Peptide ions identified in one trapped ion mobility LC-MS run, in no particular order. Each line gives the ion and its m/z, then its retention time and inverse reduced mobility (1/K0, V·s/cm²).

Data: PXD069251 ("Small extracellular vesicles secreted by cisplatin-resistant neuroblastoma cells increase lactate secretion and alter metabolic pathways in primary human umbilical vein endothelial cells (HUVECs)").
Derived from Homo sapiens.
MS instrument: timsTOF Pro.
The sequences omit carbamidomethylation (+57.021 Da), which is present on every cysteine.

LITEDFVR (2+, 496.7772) RT 29.7 min; 1/K0 = 0.854
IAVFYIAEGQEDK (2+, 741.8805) RT 36.1 min; 1/K0 = 0.984
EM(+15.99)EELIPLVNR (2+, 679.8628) RT 35.5 min; 1/K0 = 0.944
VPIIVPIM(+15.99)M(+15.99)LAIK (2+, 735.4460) RT 48.4 min; 1/K0 = 0.992
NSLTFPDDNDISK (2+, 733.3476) RT 28.3 min; 1/K0 = 1.015
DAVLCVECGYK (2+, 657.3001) RT 26.4 min; 1/K0 = 0.927
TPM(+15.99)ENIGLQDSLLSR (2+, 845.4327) RT 34.7 min; 1/K0 = 1.058
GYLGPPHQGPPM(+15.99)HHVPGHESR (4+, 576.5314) RT 10.5 min; 1/K0 = 0.871
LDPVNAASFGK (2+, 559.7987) RT 26.1 min; 1/K0 = 0.855
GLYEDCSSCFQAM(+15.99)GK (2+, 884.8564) RT 22.5 min; 1/K0 = 1.070
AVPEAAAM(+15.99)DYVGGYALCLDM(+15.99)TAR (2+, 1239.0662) RT 41.6 min; 1/K0 = 1.277
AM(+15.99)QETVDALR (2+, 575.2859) RT 16.1 min; 1/K0 = 0.878
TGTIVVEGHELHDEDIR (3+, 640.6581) RT 22.3 min; 1/K0 = 0.899
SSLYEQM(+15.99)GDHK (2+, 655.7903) RT 9.6 min; 1/K0 = 0.940
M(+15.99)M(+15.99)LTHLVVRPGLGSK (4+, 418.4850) RT 20.6 min; 1/K0 = 0.798
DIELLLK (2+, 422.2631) RT 38.5 min; 1/K0 = 0.780
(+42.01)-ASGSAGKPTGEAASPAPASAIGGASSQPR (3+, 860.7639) RT 21.4 min; 1/K0 = 1.152
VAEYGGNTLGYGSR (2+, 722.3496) RT 20.5 min; 1/K0 = 0.970
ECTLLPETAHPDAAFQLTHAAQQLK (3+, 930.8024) RT 38.1 min; 1/K0 = 1.022